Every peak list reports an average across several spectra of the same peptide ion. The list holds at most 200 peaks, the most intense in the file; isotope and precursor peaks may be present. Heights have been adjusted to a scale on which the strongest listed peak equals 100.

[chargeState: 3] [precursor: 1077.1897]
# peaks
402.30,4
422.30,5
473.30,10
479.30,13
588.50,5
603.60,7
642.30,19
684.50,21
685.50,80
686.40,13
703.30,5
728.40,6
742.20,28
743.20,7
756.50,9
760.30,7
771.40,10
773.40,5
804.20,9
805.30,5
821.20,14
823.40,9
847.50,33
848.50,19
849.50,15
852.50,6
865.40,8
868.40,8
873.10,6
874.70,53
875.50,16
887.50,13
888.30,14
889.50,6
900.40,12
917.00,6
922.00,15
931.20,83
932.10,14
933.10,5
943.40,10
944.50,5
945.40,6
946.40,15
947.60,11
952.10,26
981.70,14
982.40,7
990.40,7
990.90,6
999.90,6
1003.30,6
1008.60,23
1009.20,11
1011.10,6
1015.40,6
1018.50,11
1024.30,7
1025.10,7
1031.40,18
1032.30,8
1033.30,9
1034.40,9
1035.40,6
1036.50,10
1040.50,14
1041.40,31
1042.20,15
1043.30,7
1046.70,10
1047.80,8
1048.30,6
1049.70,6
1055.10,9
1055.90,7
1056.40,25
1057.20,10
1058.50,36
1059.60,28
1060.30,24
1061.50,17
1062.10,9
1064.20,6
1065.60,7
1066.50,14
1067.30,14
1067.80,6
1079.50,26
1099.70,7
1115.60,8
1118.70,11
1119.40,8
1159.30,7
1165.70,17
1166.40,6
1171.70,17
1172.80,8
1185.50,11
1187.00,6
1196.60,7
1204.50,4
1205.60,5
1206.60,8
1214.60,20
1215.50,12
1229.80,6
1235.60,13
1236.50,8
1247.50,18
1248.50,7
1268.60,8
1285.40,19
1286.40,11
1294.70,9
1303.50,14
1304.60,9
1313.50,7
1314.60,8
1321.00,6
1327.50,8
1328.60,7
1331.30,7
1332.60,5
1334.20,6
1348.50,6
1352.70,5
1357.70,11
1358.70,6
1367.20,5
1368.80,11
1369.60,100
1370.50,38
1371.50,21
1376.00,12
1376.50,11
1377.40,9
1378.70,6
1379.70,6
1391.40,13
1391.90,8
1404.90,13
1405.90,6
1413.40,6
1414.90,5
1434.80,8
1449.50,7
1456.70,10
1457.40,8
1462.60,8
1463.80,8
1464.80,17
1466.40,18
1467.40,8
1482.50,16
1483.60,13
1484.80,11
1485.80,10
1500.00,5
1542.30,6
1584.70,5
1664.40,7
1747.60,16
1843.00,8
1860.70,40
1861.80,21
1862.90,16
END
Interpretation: LFTSPDVQGLGVLEQYLPLQMEEYGC[Carbamidomethyl]SR
Confidence: very high, 99%
Modified residues: carbamidomethylation on C26 | Intensity explained: 38% | Bond coverage: 21 of 27
Peaks accounted for:
- y11, 1369.60
- b17^2, 931.20
- y11^2, 685.50
- b16^2, 874.70
- y11 M+1, 1370.50
- b10, 1058.50
- b10 M+1, 1059.60
- y15^2, 952.10
- y16^2, 1008.60
- b12, 1214.60
- y22^2, 1285.40
- y5, 642.30
- y8, 1031.40
- y20^2, 1171.70
- b21^2, 1165.70
- b17-H2O^2, 922.00
- b10-H2O, 1040.50
- y14^2, 887.50
- y4, 479.30
- y24^2, 1391.40
- b25^2, 1404.90
- y21^2, 1235.60
- b12 M+1, 1215.50
- y7, 900.40
- b14, 1456.70
- b19^2, 1036.50
- y6, 771.40
- y13^2, 823.40
- b23^2, 1294.70
- b16-H2O^2, 865.40
- y8 M+1, 1032.30
- b11, 1115.60
- y25^2, 1434.80
- b12-H2O, 1196.60
- b7, 760.30
- b9, 945.40
- y3, 422.30
- b24-H2O^2, 1367.20

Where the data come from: Sample: Rattus norvegicus. How were the ions fragmented? By CID. Fragment masses are of low resolution, good to about 0.5 m/z.